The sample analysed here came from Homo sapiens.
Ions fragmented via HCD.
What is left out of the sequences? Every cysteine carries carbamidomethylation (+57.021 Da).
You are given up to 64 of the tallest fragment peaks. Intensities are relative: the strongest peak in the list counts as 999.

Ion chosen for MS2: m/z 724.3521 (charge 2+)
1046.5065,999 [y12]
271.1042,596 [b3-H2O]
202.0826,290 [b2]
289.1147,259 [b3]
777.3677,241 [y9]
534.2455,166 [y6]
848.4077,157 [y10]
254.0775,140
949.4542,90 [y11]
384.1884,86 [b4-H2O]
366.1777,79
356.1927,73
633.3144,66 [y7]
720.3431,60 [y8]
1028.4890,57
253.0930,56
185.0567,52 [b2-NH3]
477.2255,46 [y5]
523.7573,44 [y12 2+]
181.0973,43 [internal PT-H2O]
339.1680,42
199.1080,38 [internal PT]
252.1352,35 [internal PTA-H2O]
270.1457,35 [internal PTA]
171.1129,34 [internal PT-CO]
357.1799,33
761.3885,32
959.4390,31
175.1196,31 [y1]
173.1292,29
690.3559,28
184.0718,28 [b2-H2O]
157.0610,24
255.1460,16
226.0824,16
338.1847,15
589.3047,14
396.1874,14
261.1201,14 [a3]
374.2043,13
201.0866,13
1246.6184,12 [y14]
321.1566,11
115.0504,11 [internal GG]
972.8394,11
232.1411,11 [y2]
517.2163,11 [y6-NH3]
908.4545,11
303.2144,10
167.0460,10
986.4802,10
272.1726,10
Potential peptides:
#1 SNSLPTAGSVGGGMGR (confidence 0.99)
Modified residues: none; Molecular formula: C57H98N20O22S; Intensity explained: 81%; Backbone bonds with an ion: 12 of 15; Organism: Homo sapiens; Measured neutral mass: 1446.690 Da; Order not fixed by the main ion series: S1-N2, G12-M14